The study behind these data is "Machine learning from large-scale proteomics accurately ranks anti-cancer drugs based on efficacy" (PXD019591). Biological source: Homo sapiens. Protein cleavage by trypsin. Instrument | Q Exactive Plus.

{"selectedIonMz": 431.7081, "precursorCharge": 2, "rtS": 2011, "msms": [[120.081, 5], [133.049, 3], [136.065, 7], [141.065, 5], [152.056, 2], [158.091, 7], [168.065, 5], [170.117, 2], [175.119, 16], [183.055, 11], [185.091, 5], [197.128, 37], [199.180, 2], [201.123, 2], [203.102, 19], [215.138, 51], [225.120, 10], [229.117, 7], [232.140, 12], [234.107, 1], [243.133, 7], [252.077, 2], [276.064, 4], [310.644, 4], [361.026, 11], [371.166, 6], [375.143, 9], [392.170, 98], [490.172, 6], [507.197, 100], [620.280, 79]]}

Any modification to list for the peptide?
Reportable modification: yes; carbamidomethylation on C5.

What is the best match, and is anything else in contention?
ELLDC(cam)GR 0.99

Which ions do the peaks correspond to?
507.197 → y4
392.170 → y3
620.280 → y5
215.138 → a2
175.119 → y1
232.140 → y2
225.120 → b2-H2O
375.143 → y3-NH3
158.091 → y1-NH3
229.117 → int LD
243.133 → b2
490.172 → y4-NH3
276.064 → int DC(cam)
310.644 → y5++
201.123 → int LD-CO

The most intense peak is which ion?
What appears at m/z 507.197 is y4, namely the last 4 residues (DCGR), charge 1+.

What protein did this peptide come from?
Cathepsin W (CTSW, P56202), residues 180 to 186.

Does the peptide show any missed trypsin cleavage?
Missed sites: 0.